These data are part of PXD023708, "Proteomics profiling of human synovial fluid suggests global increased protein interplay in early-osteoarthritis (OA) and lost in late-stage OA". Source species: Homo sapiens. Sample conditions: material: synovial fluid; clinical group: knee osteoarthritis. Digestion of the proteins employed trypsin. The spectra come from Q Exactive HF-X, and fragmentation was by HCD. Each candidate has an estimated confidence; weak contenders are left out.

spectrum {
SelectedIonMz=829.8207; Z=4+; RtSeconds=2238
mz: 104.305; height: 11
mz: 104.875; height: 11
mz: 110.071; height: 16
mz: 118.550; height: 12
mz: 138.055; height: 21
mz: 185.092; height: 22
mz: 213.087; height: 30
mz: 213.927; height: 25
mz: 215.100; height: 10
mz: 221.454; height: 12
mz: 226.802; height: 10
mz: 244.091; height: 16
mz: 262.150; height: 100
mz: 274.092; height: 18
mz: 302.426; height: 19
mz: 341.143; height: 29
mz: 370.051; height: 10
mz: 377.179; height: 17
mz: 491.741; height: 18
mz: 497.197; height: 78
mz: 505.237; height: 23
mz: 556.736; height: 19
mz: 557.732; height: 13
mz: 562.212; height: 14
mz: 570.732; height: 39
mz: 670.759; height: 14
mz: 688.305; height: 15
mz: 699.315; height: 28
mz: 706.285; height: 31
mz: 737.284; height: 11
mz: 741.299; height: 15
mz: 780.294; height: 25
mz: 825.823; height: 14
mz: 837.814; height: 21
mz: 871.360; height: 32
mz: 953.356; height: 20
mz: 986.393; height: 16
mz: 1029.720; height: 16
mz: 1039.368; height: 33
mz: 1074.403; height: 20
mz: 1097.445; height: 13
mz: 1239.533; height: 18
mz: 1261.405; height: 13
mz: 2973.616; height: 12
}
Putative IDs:
1. PDQADVDHDFVGDAC(cam)DSDQDQDGDGHQDSR 0.99
PTMs: carbamidomethylation on C15; Precursor mass error: +0.7 ppm; Explained intensity: 70%; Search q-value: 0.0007; Protein: Cartilage oligomeric matrix protein (COMP, P49747); Cleavage: one end was not made by the enzyme; Residues whose order the peaks leave open: P1-D2, A4-D7, H8-D9, G12-D13, A14-C15, S17-D20, G23-D24, G25-H26, S29-R30
Assigned peaks: y2 262.15; y3 377.18; y4 505.24; y6 699.32; y8 871.36; y9 986.39; y10^2+ 557.73; y14^2+ 780.29; y15^2+ 837.81; y17^2+ 953.36; y19^2+ 1039.37; b2 213.09; b3 341.14; b7 741.30; b9^2+ 497.20; b10^2+ 570.73; b11 1239.53; b13^2+ 706.29; y10-NH3 1097.45; y12-NH3^2+ 670.76; b10-NH3^2+ 562.21; a2 185.09; int DV 215.10; int DQ 244.09; imm H 110.07